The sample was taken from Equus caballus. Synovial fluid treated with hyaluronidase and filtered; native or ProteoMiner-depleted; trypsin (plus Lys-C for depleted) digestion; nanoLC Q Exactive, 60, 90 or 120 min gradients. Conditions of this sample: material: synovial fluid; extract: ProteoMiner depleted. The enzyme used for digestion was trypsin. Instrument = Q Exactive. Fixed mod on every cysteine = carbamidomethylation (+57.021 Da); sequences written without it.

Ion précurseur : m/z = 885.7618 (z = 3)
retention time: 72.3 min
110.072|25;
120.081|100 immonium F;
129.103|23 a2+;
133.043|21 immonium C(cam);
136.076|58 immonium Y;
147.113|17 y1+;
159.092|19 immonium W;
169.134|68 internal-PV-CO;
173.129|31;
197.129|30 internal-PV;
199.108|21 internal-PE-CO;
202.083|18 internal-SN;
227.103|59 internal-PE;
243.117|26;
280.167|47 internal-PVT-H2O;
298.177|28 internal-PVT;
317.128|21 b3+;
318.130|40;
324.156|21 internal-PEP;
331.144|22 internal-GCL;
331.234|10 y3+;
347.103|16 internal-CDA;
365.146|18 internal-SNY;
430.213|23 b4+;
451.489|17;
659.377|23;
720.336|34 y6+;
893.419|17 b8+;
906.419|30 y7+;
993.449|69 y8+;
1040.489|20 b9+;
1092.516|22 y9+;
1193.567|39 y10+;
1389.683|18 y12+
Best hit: VGCLVSNYFPEPVTVSWNCDALK, probability 99%
Modifications: only the fixed ones
Theoretical neutral mass: 2654.2509 Da
Bonds covered: 12 of 22
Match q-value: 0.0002
From protein: Immunoglobulin heavy constant mu (IGHM, H9GZQ9)
Protein's organism: Equus caballus
Stretches of unproven order: V1-C3, V5-Y8, P10-E11, P12-V13, N18-D20, A21-L22